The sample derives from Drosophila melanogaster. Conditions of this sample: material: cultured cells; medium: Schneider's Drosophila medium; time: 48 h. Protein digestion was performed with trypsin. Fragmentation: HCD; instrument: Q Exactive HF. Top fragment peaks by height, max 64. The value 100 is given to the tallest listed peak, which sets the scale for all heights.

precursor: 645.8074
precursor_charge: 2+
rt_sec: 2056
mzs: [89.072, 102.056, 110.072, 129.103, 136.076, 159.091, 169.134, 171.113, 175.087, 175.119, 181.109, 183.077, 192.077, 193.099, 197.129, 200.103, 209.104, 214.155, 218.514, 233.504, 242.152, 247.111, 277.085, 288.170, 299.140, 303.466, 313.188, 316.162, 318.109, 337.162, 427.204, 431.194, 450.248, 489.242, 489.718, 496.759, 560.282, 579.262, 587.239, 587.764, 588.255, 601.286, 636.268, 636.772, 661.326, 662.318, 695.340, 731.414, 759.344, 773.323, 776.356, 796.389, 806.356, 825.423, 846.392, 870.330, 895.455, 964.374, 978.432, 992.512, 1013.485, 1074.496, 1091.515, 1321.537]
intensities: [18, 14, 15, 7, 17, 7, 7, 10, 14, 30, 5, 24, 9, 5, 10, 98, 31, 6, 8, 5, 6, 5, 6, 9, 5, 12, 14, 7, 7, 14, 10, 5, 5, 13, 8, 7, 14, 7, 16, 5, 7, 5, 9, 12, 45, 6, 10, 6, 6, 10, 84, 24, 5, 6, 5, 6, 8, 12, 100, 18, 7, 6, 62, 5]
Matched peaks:
- y(1) +R, 175.119
- y(8), 978.432
- y(8)^2, 489.718
- y(9) +I, 1091.515
- b(3) +GAA, 200.103
- b(4) +I, 313.188
- y(9)-NH3, 1074.496
- immonium E, 102.056
Possible identities:
* GAAINELM(+15.99)DQGR (0.80)
* another sequence or form (0.20)
Precursor neutral mass: 1289.600 Da
Probable second peptide in the scan: IGEPVTYENAAK/2 at m/z 646.33, with b(2) 171.113, y(6) 695.340, y(7) 796.389, y(8) 895.455, y(9) 992.512